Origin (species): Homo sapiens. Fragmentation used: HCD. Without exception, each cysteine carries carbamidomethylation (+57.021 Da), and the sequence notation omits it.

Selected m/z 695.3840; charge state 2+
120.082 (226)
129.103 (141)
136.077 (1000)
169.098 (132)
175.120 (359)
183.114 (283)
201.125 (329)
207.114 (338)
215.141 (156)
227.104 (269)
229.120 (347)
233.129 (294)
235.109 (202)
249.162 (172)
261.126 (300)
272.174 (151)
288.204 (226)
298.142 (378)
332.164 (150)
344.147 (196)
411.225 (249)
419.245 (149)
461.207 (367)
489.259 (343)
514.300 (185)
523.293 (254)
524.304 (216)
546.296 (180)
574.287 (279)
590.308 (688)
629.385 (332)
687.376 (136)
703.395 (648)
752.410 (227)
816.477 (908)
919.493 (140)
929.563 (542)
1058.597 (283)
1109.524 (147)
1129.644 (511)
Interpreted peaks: y1 at 175.120, y3 at 489.259, y4 at 590.308, y5 at 703.395, y6 at 816.477, y7 at 929.563, y8 at 1058.597, y9 at 1129.644, b2 at 261.126, b3 at 332.164, b4 at 461.207, b5 at 574.287, b6 at 687.376, a2 at 233.129, a5 at 546.296, internal-PA at 169.098, internal-LT at 215.141, internal-PAE at 298.142, internal-PAEI at 411.225, Y immonium at 136.077
Suggested sequence: YPAEIILTWQR
Match probability: 0.99
Modifications: none
Chemical formula: C66H100N16O17
Calculated mass: 1388.7452 Da
Mass error: +5.9 ppm
Cleavages seen: 8 of 10
Protein's organism: Homo sapiens
Order not fixed by the main ion series: Y1-P2, W9-Q10